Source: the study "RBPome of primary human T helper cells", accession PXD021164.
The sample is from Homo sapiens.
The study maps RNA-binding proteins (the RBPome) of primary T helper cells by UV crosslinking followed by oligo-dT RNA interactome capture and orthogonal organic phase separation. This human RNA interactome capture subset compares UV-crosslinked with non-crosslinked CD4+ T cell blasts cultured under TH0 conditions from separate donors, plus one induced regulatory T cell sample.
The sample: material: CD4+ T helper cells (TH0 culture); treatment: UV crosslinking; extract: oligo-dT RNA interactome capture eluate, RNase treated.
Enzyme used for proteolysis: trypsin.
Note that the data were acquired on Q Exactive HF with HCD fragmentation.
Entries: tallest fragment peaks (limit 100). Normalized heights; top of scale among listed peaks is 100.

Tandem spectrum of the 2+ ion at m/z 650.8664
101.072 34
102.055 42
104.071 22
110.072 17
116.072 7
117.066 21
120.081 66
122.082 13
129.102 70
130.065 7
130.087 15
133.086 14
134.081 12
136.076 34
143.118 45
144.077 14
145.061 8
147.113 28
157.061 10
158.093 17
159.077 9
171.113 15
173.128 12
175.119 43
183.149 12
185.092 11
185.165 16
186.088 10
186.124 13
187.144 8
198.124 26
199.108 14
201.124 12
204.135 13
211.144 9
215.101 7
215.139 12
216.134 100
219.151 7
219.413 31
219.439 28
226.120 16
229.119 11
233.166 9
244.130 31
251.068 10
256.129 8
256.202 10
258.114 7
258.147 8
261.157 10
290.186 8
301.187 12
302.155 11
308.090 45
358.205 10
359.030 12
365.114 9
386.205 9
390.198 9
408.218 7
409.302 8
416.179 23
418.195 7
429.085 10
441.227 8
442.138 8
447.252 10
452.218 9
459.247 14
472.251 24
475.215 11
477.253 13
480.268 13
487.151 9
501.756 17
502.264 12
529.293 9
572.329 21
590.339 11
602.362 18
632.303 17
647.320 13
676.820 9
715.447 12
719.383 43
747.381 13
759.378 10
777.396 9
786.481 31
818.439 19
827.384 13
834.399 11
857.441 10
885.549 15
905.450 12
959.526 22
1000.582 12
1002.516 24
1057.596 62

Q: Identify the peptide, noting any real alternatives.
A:
1) [Carbamidomethyl]-SVGDVALSQIVR | 0.85
2) none of these | 0.15

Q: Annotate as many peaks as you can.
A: 175.119 y1, 602.362 y5, 715.447 y6, 786.481 y7, 885.549 y8, 1000.582 y9, 1057.596 y10, 145.061 b1, 244.130 b2, 416.179 b4, 158.093 y1-NH3, 226.120 b2-H2O, 117.066 a1, 216.134 a2, 101.072 imm Q

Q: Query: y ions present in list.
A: y1, y5, y6, y7, y8, y9 and y10.

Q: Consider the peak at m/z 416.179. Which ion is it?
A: You are looking at b4 at m/z 416.179, which corresponds to the first 4 residues (SVGD), charge 1+.